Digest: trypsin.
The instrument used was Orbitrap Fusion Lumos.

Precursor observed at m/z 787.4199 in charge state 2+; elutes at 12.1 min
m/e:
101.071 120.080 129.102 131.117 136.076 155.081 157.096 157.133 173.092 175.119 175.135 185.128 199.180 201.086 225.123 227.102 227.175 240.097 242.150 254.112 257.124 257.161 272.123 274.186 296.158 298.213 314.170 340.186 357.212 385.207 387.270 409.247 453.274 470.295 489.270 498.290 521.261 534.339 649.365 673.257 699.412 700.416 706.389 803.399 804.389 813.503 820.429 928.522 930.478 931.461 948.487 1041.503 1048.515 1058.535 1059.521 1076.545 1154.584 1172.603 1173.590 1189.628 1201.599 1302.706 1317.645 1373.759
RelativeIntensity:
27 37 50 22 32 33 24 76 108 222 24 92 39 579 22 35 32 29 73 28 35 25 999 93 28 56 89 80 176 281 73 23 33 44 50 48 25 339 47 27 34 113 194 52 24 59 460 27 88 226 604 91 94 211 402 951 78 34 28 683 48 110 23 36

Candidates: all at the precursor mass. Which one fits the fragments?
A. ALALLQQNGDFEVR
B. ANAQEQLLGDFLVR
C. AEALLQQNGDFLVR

AEALLQQNGDFLVR, choice C. The number of matched b and y ions is 3 for A, 7 for B and 16 for C.

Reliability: 99%
Fragment annotation:
  101.07 imm. Q
  120.08 imm. F
  157.13 internal-AL-CO
  173.09 a2
  175.12 y1
  185.13 internal-AL
  199.18 internal-LL-CO
  201.09 b2
  227.18 internal-LL
  242.15 internal-LQ
  254.11 b3-H2O
  257.12 internal-QQ
  257.16 y2-NH3
  272.12 b3
  274.19 y2
  296.16 internal-EAL-H2O
  298.21 internal-ALL
  314.17 internal-EAL
  357.21 a4
  385.21 b4
  387.27 y3
  470.30 a5
  498.29 b5
  534.34 y4
  649.37 y5
  706.39 y6
  803.40 y7-NH3
  820.43 y7
  930.48 y8-H2O
  931.46 y8-NH3
  948.49 y8
  1058.54 y9-H2O
  1059.52 y9-NH3
  1076.55 y9
  1172.60 y10-NH3
  1189.63 y10
  1302.71 y11
  1373.76 y12